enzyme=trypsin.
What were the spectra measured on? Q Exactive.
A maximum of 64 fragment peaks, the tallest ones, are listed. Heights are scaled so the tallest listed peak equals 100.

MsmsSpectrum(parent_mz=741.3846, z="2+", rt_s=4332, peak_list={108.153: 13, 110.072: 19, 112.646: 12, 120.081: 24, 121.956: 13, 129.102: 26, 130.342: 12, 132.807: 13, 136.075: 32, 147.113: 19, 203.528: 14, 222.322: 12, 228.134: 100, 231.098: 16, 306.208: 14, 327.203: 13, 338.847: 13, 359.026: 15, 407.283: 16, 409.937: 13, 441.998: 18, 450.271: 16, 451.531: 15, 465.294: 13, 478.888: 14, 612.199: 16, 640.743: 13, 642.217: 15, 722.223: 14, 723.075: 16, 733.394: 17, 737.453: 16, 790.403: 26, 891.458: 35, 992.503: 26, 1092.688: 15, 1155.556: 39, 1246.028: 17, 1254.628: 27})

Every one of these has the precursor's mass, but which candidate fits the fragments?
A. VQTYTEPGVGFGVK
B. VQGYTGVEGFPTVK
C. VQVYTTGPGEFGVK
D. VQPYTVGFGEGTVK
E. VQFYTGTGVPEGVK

Which one? C, VQVYTTGPGEFGVK. Series b and y, matched ions: 4 for A, 3 for B, 10 for C, 3 for D and 3 for E.

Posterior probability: 99%
Fragment assignments:
| m/z | ion |
|---|---|
| 228.134 | b2 |
| 1155.556 | y11 |
| 891.458 | y9 |
| 136.075 | Y immonium |
| 1254.628 | y12 |
| 992.503 | y10 |
| 129.102 | y1-H2O |
| 790.403 | y8 |
| 120.081 | F immonium |
| 147.113 | y1 |
| 733.394 | y7 |
| 450.271 | y4 |
| 327.203 | b3 |